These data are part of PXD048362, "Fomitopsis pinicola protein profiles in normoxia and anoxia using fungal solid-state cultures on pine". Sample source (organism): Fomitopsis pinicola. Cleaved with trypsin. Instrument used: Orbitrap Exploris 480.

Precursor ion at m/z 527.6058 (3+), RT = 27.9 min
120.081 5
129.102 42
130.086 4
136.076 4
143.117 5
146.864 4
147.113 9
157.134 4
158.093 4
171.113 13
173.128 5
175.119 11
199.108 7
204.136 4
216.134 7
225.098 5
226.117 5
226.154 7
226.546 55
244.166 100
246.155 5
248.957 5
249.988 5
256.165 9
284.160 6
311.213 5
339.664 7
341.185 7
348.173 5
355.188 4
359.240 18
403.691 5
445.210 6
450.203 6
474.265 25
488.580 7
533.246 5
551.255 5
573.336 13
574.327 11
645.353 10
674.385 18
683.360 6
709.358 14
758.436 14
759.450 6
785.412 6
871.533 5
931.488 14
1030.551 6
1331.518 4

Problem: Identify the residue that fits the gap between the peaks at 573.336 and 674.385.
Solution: The two peaks differ by 101.049; this matches threonine (T), residue mass 101.048.

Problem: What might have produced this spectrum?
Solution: TPQSHVEQTVDLAR, very high

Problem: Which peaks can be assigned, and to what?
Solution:
- 158.093: y1-NH3
- 171.113: a2
- 175.119: y1
- 199.108: b2
- 246.155: y2
- 359.240: y3
- 445.210: b8-H2O++
- 474.265: y4
- 533.246: b5-H2O
- 551.255: b5
- 573.336: y5
- 674.385: y6
- 785.412: y7-NH3
- 931.488: y8
- 1030.551: y9